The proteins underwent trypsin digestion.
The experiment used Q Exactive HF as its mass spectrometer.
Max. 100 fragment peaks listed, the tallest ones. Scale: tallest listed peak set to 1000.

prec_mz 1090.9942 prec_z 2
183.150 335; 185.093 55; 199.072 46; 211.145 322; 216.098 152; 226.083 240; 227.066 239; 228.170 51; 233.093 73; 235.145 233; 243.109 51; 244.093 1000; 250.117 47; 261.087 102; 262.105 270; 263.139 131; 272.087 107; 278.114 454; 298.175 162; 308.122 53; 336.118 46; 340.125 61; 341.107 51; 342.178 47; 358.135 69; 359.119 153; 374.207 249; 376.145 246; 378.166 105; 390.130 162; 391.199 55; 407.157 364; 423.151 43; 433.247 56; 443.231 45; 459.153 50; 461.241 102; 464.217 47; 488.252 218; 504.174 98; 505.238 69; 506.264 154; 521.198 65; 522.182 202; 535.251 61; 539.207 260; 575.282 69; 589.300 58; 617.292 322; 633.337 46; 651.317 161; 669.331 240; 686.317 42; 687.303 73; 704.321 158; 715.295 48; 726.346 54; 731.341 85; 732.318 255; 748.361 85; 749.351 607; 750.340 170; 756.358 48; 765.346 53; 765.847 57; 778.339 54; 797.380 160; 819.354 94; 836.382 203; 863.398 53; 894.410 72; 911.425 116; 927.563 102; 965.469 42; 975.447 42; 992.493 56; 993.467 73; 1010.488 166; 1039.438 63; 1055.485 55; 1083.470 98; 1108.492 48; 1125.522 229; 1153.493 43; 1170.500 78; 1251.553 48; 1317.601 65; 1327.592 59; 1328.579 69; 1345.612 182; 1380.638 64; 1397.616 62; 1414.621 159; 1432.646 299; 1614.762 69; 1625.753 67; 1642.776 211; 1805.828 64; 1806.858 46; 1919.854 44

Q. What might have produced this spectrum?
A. YVDKYGANVDGYSPIYNEN [0.99]

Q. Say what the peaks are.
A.
183.15,int. PI-CO
185.09,int. SP
211.15,int. PI
235.15,a2+
243.11,int. GAN
244.09,y2-H2O+
250.12,int. YN-CO
262.11,y2+
263.14,b2+
278.11,int. YN
298.18,int. SPI
308.12,int. GYS
336.12,int. DGY
342.18,int. GANV
358.14,y3-H2O+
359.12,y3-NH3+
374.21,int. PIY
376.15,y3+
378.17,b3+
391.20,int. IYN
407.16,int. YNE
423.15,int. DGYS
461.24,int. YSPI
464.22,int. DKYG
488.25,b4-H2O+
506.26,b4+
521.20,y4-H2O+
522.18,y4-NH3+
539.21,y4+
617.29,int. PIYNE
651.32,b5-H2O+
669.33,b5+
726.35,b6+
731.34,y6-H2O+
732.32,y6-NH3+
749.35,y6+
756.36,b14-H2O++
765.35,b14++
765.85,b14++ 13C
797.38,b7+
819.35,y7-NH3+
836.38,y7+
894.41,b8-NH3+
911.43,b8+
992.49,b9-H2O+
993.47,b9-NH3+
1010.49,b9+
1039.44,y9-NH3+
1108.49,b10-NH3+
1125.52,b10+
1153.49,y10-H2O+
1327.59,b12-H2O+
1328.58,b12-NH3+
1345.61,b12+
1414.62,b13-H2O+
1432.65,b13+
1625.75,b15-NH3+
1642.78,b15+
1805.83,b16+
1919.85,b17+

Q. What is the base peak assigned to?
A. Identity of m/z 244.093: y2-H2O+ - the last 2 residues (EN), charge 1+ after loss of water.